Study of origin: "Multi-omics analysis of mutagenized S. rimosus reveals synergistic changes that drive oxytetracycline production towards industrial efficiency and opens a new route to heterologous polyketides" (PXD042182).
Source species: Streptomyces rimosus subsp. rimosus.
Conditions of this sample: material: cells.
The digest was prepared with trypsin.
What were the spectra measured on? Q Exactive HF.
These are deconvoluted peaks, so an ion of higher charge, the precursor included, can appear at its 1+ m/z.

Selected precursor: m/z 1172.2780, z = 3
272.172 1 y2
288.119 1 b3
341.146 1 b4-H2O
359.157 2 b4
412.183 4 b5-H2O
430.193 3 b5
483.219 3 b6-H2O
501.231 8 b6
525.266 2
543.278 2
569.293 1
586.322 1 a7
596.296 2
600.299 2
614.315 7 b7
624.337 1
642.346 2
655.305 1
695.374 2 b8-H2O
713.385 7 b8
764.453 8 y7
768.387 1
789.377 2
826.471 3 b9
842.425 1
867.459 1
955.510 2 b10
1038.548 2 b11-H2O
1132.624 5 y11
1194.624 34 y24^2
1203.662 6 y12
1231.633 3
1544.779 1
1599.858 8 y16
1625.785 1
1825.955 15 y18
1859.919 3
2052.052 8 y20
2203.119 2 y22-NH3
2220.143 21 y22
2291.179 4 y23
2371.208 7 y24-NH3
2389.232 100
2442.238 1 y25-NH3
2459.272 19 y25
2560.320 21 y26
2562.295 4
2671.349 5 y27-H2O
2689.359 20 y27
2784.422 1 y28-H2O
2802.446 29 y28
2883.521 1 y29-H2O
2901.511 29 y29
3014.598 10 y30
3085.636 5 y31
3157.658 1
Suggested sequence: ASEAAAIVLETAPAPAPEPEPVAEAPAAEPAPARPR, probability 99%
Modifications: none | Mass error: +0.5 ppm | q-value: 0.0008 | Source protein: Ribonuclease E (rne, A0ABY3Z6B9) | Location: 1119-1154 | Precursor neutral mass: 3513.812 Da